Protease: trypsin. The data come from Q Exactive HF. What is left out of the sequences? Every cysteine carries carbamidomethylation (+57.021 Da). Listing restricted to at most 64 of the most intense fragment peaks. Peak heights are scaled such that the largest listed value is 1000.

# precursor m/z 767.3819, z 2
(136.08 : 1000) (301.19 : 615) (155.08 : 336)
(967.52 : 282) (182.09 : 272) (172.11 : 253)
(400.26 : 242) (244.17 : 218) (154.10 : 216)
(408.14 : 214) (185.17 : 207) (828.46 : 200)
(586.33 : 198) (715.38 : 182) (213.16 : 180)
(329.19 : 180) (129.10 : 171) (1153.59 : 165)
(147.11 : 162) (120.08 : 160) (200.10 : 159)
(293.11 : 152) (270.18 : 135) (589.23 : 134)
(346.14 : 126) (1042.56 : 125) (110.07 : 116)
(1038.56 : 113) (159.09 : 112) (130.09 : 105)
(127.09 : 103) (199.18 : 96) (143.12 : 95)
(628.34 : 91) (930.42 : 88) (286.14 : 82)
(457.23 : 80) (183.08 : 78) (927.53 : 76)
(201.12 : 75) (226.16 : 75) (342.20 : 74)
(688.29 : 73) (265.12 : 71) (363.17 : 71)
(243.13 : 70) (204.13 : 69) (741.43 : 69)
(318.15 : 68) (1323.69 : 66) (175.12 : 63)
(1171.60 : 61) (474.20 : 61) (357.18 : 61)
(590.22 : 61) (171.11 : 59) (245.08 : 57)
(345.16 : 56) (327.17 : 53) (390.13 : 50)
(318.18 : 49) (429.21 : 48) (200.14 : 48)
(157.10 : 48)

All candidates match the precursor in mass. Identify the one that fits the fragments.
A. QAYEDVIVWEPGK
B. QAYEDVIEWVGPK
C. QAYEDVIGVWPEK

The answer is B, QAYEDVIEWVGPK. Matched b and y ions stand at 10 for A, 12 for B and 8 for C.

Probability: 0.99
Assignments: 147.11 is y1, 244.17 is y2, 301.19 is y3, 400.26 is y4, 586.33 is y5, 715.38 is y6, 828.46 is y7, 927.53 is y8, 1042.56 is y9, 1171.60 is y10, 200.10 is b2, 363.17 is b3, 129.10 is y1-H2O, 130.09 is y1-NH3, 226.16 is y2-H2O, 1153.59 is y10-H2O, 182.09 is b2-H2O, 183.08 is b2-NH3, 345.16 is b3-H2O, 346.14 is b3-NH3, 474.20 is b4-H2O, 589.23 is b5-H2O, 590.22 is b5-NH3, 688.29 is b6-H2O, 930.42 is b8-H2O, 172.11 is a2, 127.09 is GP-CO internal, 155.08 is GP internal, 157.10 is VG internal, 185.17 is VI-CO internal, 213.16 is VI internal, 243.13 is IE internal, 245.08 is ED internal, 265.12 is YE-CO internal, 293.11 is YE internal, 342.20 is VIE internal, 390.13 is YED-H2O internal, 408.14 is YED internal, 429.21 is IEW internal, 457.23 is EDVI internal, 136.08 is immonium Y, 159.09 is immonium W